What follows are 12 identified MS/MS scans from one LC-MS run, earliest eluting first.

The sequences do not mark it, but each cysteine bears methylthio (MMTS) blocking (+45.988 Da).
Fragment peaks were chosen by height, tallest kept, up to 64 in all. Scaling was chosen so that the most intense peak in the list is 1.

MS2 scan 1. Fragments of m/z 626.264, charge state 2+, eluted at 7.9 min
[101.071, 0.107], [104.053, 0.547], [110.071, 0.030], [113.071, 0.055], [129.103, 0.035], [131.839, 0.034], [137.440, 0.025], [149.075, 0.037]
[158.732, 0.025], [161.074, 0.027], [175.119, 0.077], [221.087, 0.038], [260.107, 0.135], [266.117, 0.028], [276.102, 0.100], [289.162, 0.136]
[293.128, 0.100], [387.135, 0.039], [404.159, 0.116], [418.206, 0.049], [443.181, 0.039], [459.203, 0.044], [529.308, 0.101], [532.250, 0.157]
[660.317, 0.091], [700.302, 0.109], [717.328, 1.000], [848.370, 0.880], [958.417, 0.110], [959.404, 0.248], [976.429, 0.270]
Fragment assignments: 101.071 is imm. Q; 104.053 is imm. M; 175.119 is y1; 260.107 is int. MQ; 276.102 is b3; 289.162 is y2; 387.135 is b4-NH3; 404.159 is b4; 418.206 is y3; 532.250 is y4; 700.302 is y6-NH3; 717.328 is y6; 848.370 is y7; 958.417 is y8-H2O; 959.404 is y8-NH3; 976.429 is y8
Call: SGMQMGQNENR
Conf.: 99%
Protein: Intracellular hyaluronan-binding protein 4-like (HABP4, A0AAD8LVU1); Residues whose order the peaks leave open: S1-M3, G6-Q7

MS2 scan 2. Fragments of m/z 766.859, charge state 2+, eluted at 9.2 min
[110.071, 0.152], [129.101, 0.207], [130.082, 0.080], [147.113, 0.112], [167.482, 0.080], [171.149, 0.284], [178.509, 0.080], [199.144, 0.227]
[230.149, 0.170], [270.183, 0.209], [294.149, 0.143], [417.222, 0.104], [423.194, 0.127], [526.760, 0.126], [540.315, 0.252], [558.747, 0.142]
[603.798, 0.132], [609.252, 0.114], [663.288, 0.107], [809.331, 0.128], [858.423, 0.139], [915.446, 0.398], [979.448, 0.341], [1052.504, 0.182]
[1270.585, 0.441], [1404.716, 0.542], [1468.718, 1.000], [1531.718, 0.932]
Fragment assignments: 110.071 is imm. H; 129.101 is y1-H2O; 147.113 is y1; 171.149 is a2; 199.144 is b2; 230.149 is y2-CH4SO; 270.183 is b3; 294.149 is y2; 417.222 is b4; 423.194 is y3; 558.747 is y10(2+); 609.252 is y5; 809.331 is y7; 858.423 is y8-CH4SO; 915.446 is y9-CH4SO; 979.448 is y9; 1052.504 is y10-CH4SO; 1270.585 is y12-CH4SO
Call: VVAM(+15.99)HGLAEADEM(+15.99)K
Conf.: 99%
Protein: Vitellogenin (EOD39_13742, A0A662YPA3); Residues whose order the peaks leave open: G6-L7, A8-E9, A10-D11

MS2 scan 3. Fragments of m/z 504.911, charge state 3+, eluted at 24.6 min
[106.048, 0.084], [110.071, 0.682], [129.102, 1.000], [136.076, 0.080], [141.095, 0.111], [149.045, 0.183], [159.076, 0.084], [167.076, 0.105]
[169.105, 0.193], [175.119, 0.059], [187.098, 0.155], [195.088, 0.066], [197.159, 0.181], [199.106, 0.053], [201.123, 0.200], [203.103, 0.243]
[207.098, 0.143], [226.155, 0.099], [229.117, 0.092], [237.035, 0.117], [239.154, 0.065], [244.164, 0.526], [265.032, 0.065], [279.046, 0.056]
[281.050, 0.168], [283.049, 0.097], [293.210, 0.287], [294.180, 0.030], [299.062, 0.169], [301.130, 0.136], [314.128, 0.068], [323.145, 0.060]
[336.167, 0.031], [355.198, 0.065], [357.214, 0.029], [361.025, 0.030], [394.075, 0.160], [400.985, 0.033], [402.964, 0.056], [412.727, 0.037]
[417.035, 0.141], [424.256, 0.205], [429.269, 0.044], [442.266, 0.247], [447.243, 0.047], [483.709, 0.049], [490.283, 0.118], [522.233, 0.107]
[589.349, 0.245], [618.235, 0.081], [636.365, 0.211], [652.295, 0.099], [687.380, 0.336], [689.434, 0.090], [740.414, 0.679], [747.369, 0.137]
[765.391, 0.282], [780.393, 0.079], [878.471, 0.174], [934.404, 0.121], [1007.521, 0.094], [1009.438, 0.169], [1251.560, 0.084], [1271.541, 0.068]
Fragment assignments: 110.071 is imm. H; 129.102 is y1-H2O; 226.155 is y2-H2O; 244.164 is y2; 336.167 is int. HPT; 357.214 is b3; 394.075 is int. DCE; 424.256 is y4-H2O; 442.266 is y4; 618.235 is b5-NH3; 765.391 is y7; 878.471 is y8; 934.404 is b8; 1007.521 is y9; 1251.560 is b11-H2O; 1271.541 is y11
Call: KIDCELEGHPTPK
Conf.: 99%
Residues whose order the peaks leave open: K1-I2, E7-G8, P10-T11, P12-K13

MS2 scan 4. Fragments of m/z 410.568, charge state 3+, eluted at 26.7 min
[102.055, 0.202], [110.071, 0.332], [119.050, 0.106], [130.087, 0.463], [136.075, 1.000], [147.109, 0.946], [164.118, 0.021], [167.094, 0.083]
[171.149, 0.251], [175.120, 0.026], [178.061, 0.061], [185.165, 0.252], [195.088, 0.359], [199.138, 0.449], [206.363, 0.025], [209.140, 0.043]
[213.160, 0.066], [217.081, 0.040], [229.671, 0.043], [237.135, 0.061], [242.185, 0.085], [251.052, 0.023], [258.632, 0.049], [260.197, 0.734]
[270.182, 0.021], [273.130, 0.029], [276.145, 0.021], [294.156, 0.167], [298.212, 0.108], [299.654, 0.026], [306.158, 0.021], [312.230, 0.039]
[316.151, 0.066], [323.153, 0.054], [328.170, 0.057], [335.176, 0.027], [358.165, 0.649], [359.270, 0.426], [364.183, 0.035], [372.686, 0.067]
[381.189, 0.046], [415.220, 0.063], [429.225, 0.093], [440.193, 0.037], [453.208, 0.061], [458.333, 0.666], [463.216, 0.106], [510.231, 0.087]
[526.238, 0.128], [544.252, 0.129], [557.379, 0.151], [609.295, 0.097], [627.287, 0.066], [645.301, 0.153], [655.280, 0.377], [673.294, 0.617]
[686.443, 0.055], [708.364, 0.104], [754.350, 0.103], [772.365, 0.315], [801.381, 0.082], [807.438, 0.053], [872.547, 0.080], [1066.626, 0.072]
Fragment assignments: 102.055 is imm. E; 110.071 is imm. H; 130.087 is y1-NH3; 136.075 is imm. Y; 167.094 is int. GH-CO; 185.165 is int. VI-CO; 195.088 is int. GH; 209.140 is int. HV-CO; 213.160 is int. VI; 217.081 is int. SE; 229.671 is y4(2+); 237.135 is int. HV; 242.185 is y2-H2O; 260.197 is y2; 294.156 is int. GHV; 298.212 is int. VVV; 312.230 is int. VVI; 316.151 is int. VSE; 359.270 is y3; 381.189 is int. GHVS; 415.220 is int. VSEV; 453.208 is int. HVSE; 458.333 is y4; 526.238 is b5-H2O; 544.252 is b5; 645.301 is a6; 655.280 is b6-H2O; 673.294 is b6; 686.443 is y6; 754.350 is b7-H2O; 772.365 is b7; 872.547 is y8; 1066.626 is y10
Call: YGHVSEVVVIK
Conf.: 99%
Residues whose order the peaks leave open: G2-H3, V4-S5, I10-K11

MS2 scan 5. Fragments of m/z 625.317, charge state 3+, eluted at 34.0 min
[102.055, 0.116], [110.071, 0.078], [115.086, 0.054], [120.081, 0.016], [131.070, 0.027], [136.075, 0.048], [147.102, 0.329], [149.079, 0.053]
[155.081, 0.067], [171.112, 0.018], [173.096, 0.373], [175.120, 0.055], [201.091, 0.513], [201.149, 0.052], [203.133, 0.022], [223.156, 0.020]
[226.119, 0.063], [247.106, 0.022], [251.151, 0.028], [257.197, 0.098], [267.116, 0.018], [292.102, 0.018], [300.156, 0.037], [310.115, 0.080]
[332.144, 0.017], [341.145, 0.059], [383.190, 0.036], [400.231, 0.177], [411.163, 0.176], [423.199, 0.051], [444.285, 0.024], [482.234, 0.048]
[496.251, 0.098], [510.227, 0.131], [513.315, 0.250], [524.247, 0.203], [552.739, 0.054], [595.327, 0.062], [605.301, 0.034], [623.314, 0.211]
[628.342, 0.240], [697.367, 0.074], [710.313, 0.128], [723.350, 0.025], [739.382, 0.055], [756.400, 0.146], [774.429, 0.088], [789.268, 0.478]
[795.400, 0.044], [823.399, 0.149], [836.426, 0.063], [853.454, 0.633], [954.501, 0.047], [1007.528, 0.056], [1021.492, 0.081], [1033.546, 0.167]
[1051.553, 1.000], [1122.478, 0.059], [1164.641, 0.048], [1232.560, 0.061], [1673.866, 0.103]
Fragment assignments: 102.055 is imm. E; 110.071 is imm. H; 175.120 is y1; 223.156 is int. HI-CO; 226.119 is int. PQ; 251.151 is int. HI; 300.156 is b3; 310.115 is int. GDH; 341.145 is int. PQD; 383.190 is b4-H2O; 400.231 is y3; 411.163 is int. TGDH; 423.199 is int. GDHI; 513.315 is y4; 628.342 is y5; 710.313 is b7; 739.382 is y6-NH3; 756.400 is y6; 795.400 is a8; 823.399 is b8; 836.426 is y7-NH3; 853.454 is y7; 954.501 is y8; 1021.492 is b10; 1033.546 is y9-H2O; 1051.553 is y9; 1164.641 is y10; 1673.866 is y15
Call: AEVTGDHIPTPQDLPQR
Conf.: 99%
Protein: cAMP-regulated phosphoprotein 19 (ARPP19, A0AAD8FR27); Residues whose order the peaks leave open: A1-E2, T4-H7, P15-Q16

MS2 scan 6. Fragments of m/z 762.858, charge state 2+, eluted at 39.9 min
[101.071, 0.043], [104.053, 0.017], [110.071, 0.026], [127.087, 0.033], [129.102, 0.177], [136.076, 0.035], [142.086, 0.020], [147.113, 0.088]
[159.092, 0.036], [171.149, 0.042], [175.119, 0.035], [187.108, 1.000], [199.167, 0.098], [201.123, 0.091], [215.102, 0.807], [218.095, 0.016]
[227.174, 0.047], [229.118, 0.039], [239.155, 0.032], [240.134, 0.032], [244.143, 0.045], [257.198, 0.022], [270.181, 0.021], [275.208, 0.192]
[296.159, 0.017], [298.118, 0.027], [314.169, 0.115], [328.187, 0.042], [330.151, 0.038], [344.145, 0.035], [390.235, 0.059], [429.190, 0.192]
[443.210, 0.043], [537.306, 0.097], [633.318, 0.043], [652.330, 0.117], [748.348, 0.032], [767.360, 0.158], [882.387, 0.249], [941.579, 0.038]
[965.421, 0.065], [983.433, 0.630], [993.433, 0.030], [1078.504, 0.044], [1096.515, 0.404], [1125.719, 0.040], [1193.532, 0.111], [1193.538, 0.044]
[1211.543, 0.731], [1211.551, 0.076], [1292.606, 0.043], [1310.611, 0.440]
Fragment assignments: 129.102 is y1-H2O; 147.113 is y1; 187.108 is a2; 201.123 is int. DL-CO; 215.102 is b2; 229.118 is int. DL; 257.198 is y2-H2O; 275.208 is y2; 296.159 is b3-H2O; 314.169 is b3; 328.187 is int. VDL; 390.235 is y3; 537.306 is y4; 652.330 is y5; 767.360 is y6; 882.387 is y7; 965.421 is y8-H2O; 983.433 is y8; 1078.504 is y9-H2O; 1096.515 is y9; 1193.532 is y10-H2O; 1211.543 is y10; 1292.606 is y11-H2O; 1310.611 is y11
Call: DVVDLTDDDFDKK
Conf.: 99%
Residues whose order the peaks leave open: D1-V2

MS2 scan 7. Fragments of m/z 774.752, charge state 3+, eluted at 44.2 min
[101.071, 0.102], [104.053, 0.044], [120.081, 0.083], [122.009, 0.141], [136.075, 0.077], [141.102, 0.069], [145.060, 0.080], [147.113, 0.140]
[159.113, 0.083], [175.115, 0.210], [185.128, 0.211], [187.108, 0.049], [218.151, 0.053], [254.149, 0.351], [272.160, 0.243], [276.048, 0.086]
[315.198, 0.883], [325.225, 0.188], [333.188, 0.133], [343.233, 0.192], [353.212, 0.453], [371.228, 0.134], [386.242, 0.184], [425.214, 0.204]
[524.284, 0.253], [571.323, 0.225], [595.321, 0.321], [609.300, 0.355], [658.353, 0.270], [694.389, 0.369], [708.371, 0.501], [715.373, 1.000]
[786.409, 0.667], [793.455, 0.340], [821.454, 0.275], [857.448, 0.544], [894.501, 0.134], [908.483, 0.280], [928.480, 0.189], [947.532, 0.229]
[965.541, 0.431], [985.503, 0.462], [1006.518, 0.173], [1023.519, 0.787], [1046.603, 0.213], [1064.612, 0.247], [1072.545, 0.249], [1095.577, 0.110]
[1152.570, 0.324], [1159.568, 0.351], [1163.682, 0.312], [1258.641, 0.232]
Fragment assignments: 147.113 is y1; 159.113 is int. SV-CO; 185.128 is b2; 187.108 is int. SV; 218.151 is y2; 254.149 is b3-H2O; 272.160 is b3; 315.198 is y3; 343.233 is a4; 353.212 is b4-H2O; 371.228 is b4; 386.242 is y4; 425.214 is int. PAGGAA; 571.323 is y7; 658.353 is y8; 715.373 is y9; 786.409 is y10; 857.448 is y11; 894.501 is b11; 928.480 is y12; 947.532 is b12-H2O; 965.541 is b12; 985.503 is y13; 1046.603 is b13-H2O; 1064.612 is b13; 1072.545 is y14; 1159.568 is y15; 1163.682 is b14; 1258.641 is y16
Call: LASVPAGGAAVAVVSSGAAAGSGGAAPAK
Conf.: 99%
Protein: Large ribosomal subunit protein P2 (EOD39_14061, A0A444U488); Residues whose order the peaks leave open: L1-A2, P5-V11, G23-A25
Another precursor seems to contribute: GSCTENSIVFEGTR [z=2] - 145.060 is b2; 333.188 is y3; 609.300 is y5; 708.371 is y6; 821.454 is y7; 908.483 is y8

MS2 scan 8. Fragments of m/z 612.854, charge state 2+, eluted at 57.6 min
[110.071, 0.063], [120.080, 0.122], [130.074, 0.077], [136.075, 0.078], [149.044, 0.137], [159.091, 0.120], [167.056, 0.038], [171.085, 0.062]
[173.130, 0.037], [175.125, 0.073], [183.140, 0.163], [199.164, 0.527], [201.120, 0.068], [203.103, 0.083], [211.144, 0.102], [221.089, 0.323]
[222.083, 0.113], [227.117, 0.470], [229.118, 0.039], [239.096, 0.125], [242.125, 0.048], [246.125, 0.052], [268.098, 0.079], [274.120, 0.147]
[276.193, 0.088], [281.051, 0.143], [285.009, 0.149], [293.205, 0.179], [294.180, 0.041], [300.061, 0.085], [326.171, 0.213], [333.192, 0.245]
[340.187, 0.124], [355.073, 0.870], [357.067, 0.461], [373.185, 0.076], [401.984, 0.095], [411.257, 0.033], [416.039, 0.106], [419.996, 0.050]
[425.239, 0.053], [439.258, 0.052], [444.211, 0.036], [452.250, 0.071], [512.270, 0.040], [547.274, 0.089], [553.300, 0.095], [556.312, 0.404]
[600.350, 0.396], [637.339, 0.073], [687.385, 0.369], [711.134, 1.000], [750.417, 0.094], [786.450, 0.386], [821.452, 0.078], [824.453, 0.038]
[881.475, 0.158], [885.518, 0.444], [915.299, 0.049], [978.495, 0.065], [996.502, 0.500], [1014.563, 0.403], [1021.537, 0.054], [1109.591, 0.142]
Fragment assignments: 159.091 is imm. W; 211.144 is b2; 326.171 is int. PEV; 333.192 is y2; 340.187 is b3; 411.257 is a4; 425.239 is int. PEVV; 439.258 is b4; 512.270 is int. PEVVS; 556.312 is y10(2+); 600.350 is y5; 687.385 is y6; 786.450 is y7; 885.518 is y8; 1014.563 is y9
Call: LPEVVSPGIWK
Conf.: 99%
Protein: Complement C3-like isoform X1 (C3, A0AAD8CN44); Residues whose order the peaks leave open: P7-I9, W10-K11

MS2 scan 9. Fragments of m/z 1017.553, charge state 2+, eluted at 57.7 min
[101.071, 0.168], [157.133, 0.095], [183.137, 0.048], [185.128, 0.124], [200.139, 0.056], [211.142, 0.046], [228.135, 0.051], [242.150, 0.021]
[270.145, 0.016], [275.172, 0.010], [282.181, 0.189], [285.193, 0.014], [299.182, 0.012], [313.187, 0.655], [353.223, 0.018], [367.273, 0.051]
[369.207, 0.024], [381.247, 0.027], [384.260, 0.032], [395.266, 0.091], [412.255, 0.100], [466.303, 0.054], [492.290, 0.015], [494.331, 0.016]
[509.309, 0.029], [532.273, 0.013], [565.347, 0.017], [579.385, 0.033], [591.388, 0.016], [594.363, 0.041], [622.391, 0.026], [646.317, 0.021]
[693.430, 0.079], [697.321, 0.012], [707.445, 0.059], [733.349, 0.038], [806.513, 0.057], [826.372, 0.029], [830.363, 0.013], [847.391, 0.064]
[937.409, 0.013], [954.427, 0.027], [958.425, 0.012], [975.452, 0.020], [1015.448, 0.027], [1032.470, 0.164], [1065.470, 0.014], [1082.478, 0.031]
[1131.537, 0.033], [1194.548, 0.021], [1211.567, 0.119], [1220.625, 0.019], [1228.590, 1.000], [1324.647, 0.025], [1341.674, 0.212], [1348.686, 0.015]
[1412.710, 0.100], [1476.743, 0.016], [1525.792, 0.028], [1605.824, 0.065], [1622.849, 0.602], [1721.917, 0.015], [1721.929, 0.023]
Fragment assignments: 101.071 is imm. Q; 157.133 is a2; 185.128 is b2; 200.139 is int. QV-CO; 211.142 is int. PL; 228.135 is int. QV; 242.150 is int. IQ; 275.172 is y2; 282.181 is int. PLA; 285.193 is a3; 313.187 is b3; 381.247 is int. VPLA; 384.260 is a4; 395.266 is int. PLAL; 412.255 is b4; 509.309 is b5; 532.273 is y4; 591.388 is int. PLALPV; 622.391 is b6; 646.317 is y5; 693.430 is b7; 733.349 is y6; 806.513 is b8; 830.363 is y7-NH3; 847.391 is y7; 958.425 is y8-NH3; 975.452 is y8; 1015.448 is y9-NH3; 1032.470 is y9; 1131.537 is y10; 1211.567 is y11-NH3; 1228.590 is y11; 1324.647 is y12-NH3; 1341.674 is y12; 1412.710 is y13; 1525.792 is y14; 1605.824 is y15-NH3; 1622.849 is y15; 1721.917 is y16
Call: AIQVPLALPVGQNSNEQQK
Conf.: 99%
Protein: Vitellogenin (EOD39_12989, A0A662YPP2); Residues whose order the peaks leave open: A1-I2, E16-Q17, Q18-K19

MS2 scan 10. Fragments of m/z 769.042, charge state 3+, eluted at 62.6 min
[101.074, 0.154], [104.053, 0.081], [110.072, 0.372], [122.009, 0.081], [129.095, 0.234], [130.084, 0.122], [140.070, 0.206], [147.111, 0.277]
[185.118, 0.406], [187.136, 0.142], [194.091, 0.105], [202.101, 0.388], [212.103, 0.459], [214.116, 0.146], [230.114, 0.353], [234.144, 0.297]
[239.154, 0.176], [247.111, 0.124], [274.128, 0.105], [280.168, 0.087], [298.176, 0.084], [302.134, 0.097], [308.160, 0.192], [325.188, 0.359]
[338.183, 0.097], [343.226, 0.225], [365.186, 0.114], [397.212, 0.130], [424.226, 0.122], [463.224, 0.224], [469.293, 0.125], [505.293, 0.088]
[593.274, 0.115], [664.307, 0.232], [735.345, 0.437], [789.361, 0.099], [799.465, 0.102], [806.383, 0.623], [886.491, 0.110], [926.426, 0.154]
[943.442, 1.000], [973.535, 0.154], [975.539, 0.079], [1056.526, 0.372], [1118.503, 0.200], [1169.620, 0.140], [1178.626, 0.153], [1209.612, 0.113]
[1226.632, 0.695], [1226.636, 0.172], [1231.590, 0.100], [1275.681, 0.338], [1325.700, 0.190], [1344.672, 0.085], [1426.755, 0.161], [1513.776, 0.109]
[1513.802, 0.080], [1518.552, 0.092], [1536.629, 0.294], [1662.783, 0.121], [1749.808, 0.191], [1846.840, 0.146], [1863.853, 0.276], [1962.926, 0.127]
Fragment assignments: 104.053 is imm. M; 110.072 is imm. H; 130.084 is y1-NH3; 147.111 is y1; 212.103 is b2-H2O; 230.114 is b2; 234.144 is y2; 325.188 is b3-H2O; 365.186 is y3; 463.224 is y9-H2O(2+); 593.274 is y5; 664.307 is y6; 735.345 is y7; 789.361 is y8-NH3; 806.383 is y8; 943.442 is y9; 1056.526 is y10; 1118.503 is b11-H2O; 1169.620 is y11; 1209.612 is y12-NH3; 1226.632 is y12; 1231.590 is b12-H2O; 1325.700 is y13; 1344.672 is b13-H2O; 1426.755 is y14; 1513.776 is y15; 1662.783 is y16; 1749.808 is y17; 1846.840 is y18-NH3; 1863.853 is y18; 1962.926 is y19
Call: QTIVNSCSTVGLLHAAANNMSK
Conf.: 99%
Residues whose order the peaks leave open: Q1-T2

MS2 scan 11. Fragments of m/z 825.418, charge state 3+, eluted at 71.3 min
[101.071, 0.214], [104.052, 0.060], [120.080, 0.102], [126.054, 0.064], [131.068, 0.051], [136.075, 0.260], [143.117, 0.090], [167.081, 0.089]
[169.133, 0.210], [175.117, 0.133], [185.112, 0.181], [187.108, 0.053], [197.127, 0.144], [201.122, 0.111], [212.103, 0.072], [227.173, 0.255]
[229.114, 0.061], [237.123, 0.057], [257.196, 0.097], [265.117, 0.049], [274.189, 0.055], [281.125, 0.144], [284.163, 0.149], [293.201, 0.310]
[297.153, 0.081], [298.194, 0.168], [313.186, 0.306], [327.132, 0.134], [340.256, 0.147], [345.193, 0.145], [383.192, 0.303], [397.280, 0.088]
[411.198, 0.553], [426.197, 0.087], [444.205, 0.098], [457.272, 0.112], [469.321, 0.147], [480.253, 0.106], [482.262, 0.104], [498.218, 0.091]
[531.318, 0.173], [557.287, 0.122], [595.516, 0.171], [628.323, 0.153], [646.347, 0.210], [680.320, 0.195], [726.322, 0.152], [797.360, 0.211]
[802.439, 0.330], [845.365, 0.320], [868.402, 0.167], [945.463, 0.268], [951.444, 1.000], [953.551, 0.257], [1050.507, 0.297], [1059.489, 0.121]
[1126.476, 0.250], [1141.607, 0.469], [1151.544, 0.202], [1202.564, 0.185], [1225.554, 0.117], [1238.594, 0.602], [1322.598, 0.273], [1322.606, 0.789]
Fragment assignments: 101.071 is imm. Q; 136.075 is imm. Y; 327.132 is b3-H2O; 397.280 is int. VLAI; 426.197 is b4-H2O; 444.205 is b4; 482.262 is y4; 557.287 is b5; 628.323 is b6; 726.322 is y6; 797.360 is y7; 868.402 is y8; 1126.476 is y10; 1225.554 is y11; 1322.606 is y12
Call: ESQVLAINPSLPVEEAAEDYATK
Conf.: 90%
Protein: 6-phosphogluconolactonase (EOD39_19112, A0A444UYZ4); Residues whose order the peaks leave open: E1-V4, I7-L11, E18-D19, Y20-K23

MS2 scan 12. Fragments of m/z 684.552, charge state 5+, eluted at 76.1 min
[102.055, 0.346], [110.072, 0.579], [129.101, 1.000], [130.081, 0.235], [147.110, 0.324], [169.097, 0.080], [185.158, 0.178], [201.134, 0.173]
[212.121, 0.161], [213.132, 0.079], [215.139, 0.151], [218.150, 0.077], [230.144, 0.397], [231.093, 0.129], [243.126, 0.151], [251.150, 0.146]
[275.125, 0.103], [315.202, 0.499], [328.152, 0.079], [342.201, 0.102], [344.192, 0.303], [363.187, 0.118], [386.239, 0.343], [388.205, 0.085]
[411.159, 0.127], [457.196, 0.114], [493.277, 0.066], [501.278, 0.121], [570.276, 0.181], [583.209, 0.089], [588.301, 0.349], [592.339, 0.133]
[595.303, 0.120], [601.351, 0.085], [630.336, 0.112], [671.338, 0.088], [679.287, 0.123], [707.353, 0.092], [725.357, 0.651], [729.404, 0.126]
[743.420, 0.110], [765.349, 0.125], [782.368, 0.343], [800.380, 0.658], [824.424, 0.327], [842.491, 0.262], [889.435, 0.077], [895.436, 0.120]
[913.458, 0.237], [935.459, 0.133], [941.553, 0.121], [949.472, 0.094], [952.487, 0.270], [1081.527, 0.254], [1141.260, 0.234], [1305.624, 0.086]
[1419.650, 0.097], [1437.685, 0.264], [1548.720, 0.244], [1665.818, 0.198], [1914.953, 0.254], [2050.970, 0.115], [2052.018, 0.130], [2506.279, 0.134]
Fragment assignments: 102.055 is imm. E; 110.072 is imm. H; 129.101 is y1-H2O; 147.110 is y1; 169.097 is int. AP; 212.121 is b4-H2O(2+); 218.150 is y2; 251.150 is int. LH; 275.125 is int. HH; 315.202 is y3; 328.152 is int. PET; 342.201 is int. EIV; 344.192 is b3; 363.187 is y7(2+); 386.239 is y4; 411.159 is int. HSDA; 457.196 is int. PETE; 493.277 is int. EILH; 570.276 is int. PETEI; 588.301 is y6; 671.338 is b6; 707.353 is y7-H2O; 725.357 is y7; 782.368 is b7-H2O; 800.380 is b7; 824.424 is y8; 889.435 is y16(2+); 895.436 is b8-H2O; 913.458 is b8; 935.459 is y9-NH3; 949.472 is y17-NH3(2+); 952.487 is y9; 1081.527 is y10; 1305.624 is y12-H2O; 1419.650 is y13-H2O; 1437.685 is y13; 1548.720 is y14-NH3; 1914.953 is y17; 2052.018 is y18; 2506.279 is y22
Call: TKNPETEIVEILHHLVQNNQEQVHSDAPAK
Conf.: 99%
Residues whose order the peaks leave open: T1-N3, P4-T6, V9-L12, L15-Q17, N18-Q20, S25-D26

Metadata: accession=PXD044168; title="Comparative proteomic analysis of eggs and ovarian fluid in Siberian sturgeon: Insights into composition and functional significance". The biological source of the sample is Acipenser baerii. Digestion protease: trypsin. For these measurements the instrument was Orbitrap Exploris 480.